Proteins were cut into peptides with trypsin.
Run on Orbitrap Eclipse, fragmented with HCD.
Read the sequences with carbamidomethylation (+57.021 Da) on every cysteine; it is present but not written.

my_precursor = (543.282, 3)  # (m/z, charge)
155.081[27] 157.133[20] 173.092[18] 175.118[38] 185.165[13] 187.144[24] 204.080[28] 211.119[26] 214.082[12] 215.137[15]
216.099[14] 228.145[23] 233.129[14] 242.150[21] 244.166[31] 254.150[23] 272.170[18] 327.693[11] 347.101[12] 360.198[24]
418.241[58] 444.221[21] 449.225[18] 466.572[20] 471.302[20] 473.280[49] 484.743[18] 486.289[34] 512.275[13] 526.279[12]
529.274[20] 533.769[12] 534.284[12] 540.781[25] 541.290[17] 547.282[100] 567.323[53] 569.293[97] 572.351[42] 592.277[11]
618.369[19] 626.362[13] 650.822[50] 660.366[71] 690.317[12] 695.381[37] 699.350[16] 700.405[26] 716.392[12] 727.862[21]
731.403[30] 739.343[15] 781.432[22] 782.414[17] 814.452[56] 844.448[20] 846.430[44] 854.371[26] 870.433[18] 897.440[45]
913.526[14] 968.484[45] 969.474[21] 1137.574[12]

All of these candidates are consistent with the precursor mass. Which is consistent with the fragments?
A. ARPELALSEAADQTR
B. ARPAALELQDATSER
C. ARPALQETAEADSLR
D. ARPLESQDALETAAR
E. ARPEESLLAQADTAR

D fits best. b and y ions with a match: 3 for A, 2 for B, 3 for C, 14 for D and 2 for E.

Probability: 0.99
Identified fragments: y5 547.28, y6 660.37, y4 418.24, b5 567.32, b9 968.48, b8 897.44, y8 846.43, y1 175.12, y7 731.40, b2-NH3 211.12, b2 228.15, y5-H2O 529.27, b9²⁺ 484.74, b8²⁺ 449.23, b10²⁺ 541.29, b7 782.41
Further peaks fit a co-eluting peptide: SSGPYGGGGQYFAKPR [z=3] - y2 272.17, y4 471.30, y5 618.37, y6 781.43, y11 1137.57